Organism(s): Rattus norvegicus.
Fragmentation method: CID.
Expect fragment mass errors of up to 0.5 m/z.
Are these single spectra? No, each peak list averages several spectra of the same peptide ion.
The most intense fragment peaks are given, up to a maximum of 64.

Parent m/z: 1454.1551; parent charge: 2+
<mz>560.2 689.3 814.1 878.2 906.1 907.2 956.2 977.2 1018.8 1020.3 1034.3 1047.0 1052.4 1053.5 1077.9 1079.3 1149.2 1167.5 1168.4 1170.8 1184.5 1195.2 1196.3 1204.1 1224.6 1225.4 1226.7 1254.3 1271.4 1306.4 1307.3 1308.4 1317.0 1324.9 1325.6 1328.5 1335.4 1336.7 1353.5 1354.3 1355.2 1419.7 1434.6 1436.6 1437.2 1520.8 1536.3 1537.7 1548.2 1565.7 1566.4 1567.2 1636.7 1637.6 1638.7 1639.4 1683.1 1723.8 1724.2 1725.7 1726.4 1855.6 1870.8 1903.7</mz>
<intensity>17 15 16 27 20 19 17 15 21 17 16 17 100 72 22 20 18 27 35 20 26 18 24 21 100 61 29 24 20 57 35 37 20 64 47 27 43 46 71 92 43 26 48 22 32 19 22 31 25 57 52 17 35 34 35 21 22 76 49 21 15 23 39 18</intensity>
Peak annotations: 560.2 (y4), 689.3 (y5), 1052.4 (y8), 1167.5 (y9), 1224.6 (y10), 1353.5 (y11), 1565.7 (y13), 1636.7 (y14), 1723.8 (y15), 1870.8 (y16), 1184.5 (b9), 1271.4 (b10), 1855.6 (b16), 1020.3 (b8-17), 1254.3 (b10-17), 1053.5 (y8 13C), 1225.4 (y10 13C), 1637.6 (y14 13C)
Best hit: LEQEFTEC[+57.0215]FSAIVEGDSFEEIYHK
Match confidence: 90%
Chemical formula: C130H187N29O45S; Intensity explained: 37%; Bond coverage: 10 of 23; Stretches of unproven order: L1-C8, I12-V13, S17-E19, I21-K24